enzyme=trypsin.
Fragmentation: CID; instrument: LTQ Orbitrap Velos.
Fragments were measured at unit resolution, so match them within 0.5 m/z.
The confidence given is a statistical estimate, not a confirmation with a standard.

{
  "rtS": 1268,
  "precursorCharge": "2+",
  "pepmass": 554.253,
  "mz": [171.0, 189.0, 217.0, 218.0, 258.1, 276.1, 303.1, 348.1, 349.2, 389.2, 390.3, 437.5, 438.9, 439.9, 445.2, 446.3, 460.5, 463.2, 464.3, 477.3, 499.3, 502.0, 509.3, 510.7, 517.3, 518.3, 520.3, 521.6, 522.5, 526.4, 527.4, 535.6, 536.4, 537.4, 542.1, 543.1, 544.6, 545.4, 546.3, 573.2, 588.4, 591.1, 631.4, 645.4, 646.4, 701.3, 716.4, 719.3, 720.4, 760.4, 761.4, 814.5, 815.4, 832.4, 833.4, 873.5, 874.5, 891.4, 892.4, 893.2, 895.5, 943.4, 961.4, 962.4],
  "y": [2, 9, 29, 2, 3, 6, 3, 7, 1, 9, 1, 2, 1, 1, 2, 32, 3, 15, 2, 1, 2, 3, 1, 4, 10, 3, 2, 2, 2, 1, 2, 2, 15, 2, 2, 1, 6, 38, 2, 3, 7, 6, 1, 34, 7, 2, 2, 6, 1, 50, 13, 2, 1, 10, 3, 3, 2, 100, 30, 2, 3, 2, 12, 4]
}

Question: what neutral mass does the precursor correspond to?
Neutral mass = 2 × (m/z − 1.00728) = 1106.491 Da.

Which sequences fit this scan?
SEMDGAQIEK - 99%

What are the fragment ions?
a2 = 189.0 | b2 = 217.0 | y2-H2O = 258.1 | y2 = 276.1 | b3 = 348.1 | y3 = 389.2 | y3 13C = 390.3 | y8++ = 446.3 | b4 = 463.2 | b4 13C = 464.3 | y9++ = 510.7 | y4 = 517.3 | y4 13C = 518.3 | b5 = 520.3 | precursor-H2O++ = 545.4 | b6-H2O = 573.2 | y5 = 588.4 | b6 = 591.1 | y6 = 645.4 | y6 13C = 646.4 | b7 = 719.3 | b7 13C = 720.4 | y7 = 760.4 | y7 13C = 761.4 | b8 = 832.4 | b8 13C = 833.4 | y8-H2O = 873.5 | y8 = 891.4 | y8 13C = 892.4 | b9 = 961.4 | b9 13C = 962.4